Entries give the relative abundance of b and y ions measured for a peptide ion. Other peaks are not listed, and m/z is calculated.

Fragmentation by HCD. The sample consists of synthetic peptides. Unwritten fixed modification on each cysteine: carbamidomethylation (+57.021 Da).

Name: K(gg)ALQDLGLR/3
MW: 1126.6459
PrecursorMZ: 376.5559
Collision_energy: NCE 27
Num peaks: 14
175.12 230 y1
229.66 20 y4^2
278.17 50 b4^2
288.20 90 y2
314.18 330 b2
335.68 30 b5^2
345.22 999 y3
427.27 340 b3
458.31 310 y4
555.32 80 b4
573.34 470 y5
670.35 380 b5
701.39 140 y6
814.48 30 y7

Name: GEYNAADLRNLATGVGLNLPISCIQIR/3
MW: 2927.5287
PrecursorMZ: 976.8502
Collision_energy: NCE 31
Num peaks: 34
175.12 40 y1
187.07 20 b2
288.20 20 y2
350.13 10 b3
416.26 40 y3
493.78 150 y8^2
529.35 20 y4
535.21 30 b5
550.32 20 y9^2
689.38 40 y5
695.34 10 b13^2
723.85 20 b14^2
773.39 20 b15^2
776.41 170 y6
801.90 30 b16^2
858.44 20 b17^2
889.49 60 y7
915.46 20 b18^2
972.00 70 b19^2
986.55 999 y8
990.46 20 b9
1099.63 110 y9
1162.15 10 y21^2
1197.67 30 y22^2
1213.67 150 y10
1217.59 40 b11
1233.19 10 y23^2
1288.63 70 b12
1326.76 20 y11
1383.78 80 y12
1389.68 30 b13
1446.70 20 b14
1545.77 30 b15
1602.79 10 b16

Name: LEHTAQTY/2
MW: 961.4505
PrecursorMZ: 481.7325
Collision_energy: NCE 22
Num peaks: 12
182.08 609 y1
243.13 30 b2
283.13 609 y2
340.67 50 b6^2
380.19 50 b3
391.20 190 b7^2
411.19 10 y3
481.24 999 b4
552.28 100 b5
680.34 649 b6
720.33 20 y6
781.38 470 b7

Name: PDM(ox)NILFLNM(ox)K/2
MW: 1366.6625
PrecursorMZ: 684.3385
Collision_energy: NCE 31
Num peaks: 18
147.11 120 y1
213.09 400 b2
294.15 300 y2
360.12 470 b3
408.19 559 y3
474.17 579 b4
521.28 420 y4
587.25 609 b5
668.34 779 y5
700.33 270 b6
781.43 999 y6
847.40 250 b7
894.51 200 y7
960.49 90 b8
1008.55 230 y8
1074.53 50 b9
1155.59 90 y9
1270.62 150 y10

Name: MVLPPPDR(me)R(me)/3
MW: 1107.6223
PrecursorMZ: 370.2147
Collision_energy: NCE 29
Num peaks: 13
180.13 90 y2^2
189.13 160 y1
231.12 210 b2
237.64 10 y3^2
286.17 60 y4^2
334.70 579 y5^2
359.25 90 y2
383.22 999 y6^2
439.76 370 y7^2
489.30 60 y8^2
571.33 60 y4
668.38 110 y5
765.44 20 y6

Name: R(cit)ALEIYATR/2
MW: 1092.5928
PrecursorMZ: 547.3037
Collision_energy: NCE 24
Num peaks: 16
175.12 50 y1
229.13 210 b2
276.17 100 y2
312.18 10 y5^2
342.21 130 b3
347.20 280 y3
376.70 20 y6^2
433.24 480 y7^2
468.76 60 y8^2
471.26 60 b4
510.27 999 y4
584.34 20 b5
623.35 849 y5
752.39 819 y6
865.48 509 y7
936.51 120 y8